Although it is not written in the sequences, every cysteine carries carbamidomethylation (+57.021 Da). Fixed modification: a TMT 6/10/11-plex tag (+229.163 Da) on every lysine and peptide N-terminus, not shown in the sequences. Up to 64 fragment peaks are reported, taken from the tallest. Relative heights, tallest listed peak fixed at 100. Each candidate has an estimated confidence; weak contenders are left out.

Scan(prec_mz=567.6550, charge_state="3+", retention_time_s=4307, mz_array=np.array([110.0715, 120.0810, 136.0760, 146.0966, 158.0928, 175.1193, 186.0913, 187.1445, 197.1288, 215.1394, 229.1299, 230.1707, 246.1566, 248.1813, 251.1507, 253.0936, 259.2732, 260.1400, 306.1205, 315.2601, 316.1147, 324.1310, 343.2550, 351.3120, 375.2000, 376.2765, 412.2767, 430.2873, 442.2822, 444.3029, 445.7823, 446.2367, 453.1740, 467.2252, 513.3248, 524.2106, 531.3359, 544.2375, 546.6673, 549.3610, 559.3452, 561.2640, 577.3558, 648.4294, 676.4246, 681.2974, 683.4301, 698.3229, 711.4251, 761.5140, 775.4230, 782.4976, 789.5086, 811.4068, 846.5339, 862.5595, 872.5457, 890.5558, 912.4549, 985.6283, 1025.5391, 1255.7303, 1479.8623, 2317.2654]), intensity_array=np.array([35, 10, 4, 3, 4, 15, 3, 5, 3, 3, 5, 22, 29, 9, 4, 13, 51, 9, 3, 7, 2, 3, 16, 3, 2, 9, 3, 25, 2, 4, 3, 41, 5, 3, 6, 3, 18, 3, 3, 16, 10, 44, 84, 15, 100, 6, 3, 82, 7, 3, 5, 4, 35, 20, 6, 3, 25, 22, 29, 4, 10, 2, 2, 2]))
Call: ISFVITIHDAEAR - very high
Modified residues: only the fixed ones
Calculated monoisotopic mass: 1699.9460 Da
Mass error: -1.7 ppm
Share of listed intensity explained: 83%
Bonds covered: 12 of 12
Measured neutral mass: 1699.943 Da
Residues whose order the peaks leave open: none
Fragment matches: {"imm(H)": 110.0715, "imm(F)": 120.0810, "y1-17": 158.0928, "y1": 175.1193, "internal-IT-28": 187.1445, "internal-IT-18": 197.1288, "internal-IT": 215.1394, "y2-17": 229.1299, "tag ion": 230.1707, "y2": 246.1566, "internal-IH": 251.1507, "internal-HD": 253.0936, "a1": 315.2601, "internal-DAE": 316.1147, "internal-HDA": 324.1310, "b1": 343.2550, "y3": 375.2000, "b2-18": 412.2767, "b2": 430.2873, "y4": 446.2367, "internal-HDAE": 453.1740, "internal-TIHD": 467.2252, "y5-17": 544.2375, "a3": 549.3610, "b3-18": 559.3452, "y5": 561.2640, "b3": 577.3558, "a4": 648.4294, "b4": 676.4246, "y6-17": 681.2974, "y6": 698.3229, "a5": 761.5140, "b5": 789.5086, "y7": 811.4068, "a6": 862.5595, "b6-18": 872.5457, "b6": 890.5558, "y8": 912.4549, "b7-18": 985.6283, "y9": 1025.5391, "b9": 1255.7303}

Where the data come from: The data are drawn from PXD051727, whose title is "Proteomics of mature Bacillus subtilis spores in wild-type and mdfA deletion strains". The sample was obtained from Bacillus subtilis PY79. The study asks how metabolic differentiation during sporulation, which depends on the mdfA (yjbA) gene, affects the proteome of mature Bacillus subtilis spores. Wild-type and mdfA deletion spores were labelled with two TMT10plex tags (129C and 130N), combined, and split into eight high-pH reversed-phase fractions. Experimental condition: strain: PY79; material: mature spores; extract: high pH reversed-phase peptide fraction; fraction: 5. The protease used was trypsin. MS used: Orbitrap Fusion.